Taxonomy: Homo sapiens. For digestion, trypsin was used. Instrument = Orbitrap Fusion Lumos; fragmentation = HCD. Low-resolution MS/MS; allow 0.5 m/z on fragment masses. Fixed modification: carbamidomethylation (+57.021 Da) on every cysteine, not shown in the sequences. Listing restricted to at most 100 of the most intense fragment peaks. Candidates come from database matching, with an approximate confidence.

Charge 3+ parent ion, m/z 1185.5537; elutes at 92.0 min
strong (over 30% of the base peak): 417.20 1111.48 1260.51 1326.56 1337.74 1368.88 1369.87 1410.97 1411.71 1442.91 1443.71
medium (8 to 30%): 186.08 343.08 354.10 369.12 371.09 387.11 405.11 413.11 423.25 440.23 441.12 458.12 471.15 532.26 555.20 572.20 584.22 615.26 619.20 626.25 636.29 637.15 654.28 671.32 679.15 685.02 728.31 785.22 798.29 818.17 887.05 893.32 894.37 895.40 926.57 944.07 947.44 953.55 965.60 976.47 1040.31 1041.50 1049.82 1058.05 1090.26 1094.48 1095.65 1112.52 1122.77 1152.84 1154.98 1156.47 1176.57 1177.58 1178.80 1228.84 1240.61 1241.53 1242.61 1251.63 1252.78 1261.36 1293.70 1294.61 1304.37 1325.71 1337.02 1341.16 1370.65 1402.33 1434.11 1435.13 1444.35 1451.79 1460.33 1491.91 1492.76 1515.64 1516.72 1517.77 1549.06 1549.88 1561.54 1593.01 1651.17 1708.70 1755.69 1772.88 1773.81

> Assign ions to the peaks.
417.20	y3
532.26	y4
679.15	y5
893.32	y7
1040.31	y8
1111.48	y9
1240.61	y10
685.02	y11^2+
1515.64	y12
1772.88	y14
887.05	y14^2+
1058.05	y17^2+
1260.51	y20^2+
1325.71	y21^2+
1368.88	y22^2+
1442.91	y23^2+
1593.01	y26^2+
186.08	b3
371.09	b5
458.12	b6
572.20	b7
671.32	b8
354.10	b5-NH3
441.12	b6-NH3
555.20	b7-NH3
654.28	b8-NH3
894.37	y7 isotope
1041.50	y8 isotope
1112.52	y9 isotope
1516.72	y12 isotope

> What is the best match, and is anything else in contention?
1) AGGANSNVFSMFEQTQIQEFKEAFTIM[+15.9949]DQNR (prob. 99%)

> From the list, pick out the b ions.
b3, b5, b6, b7 and b8.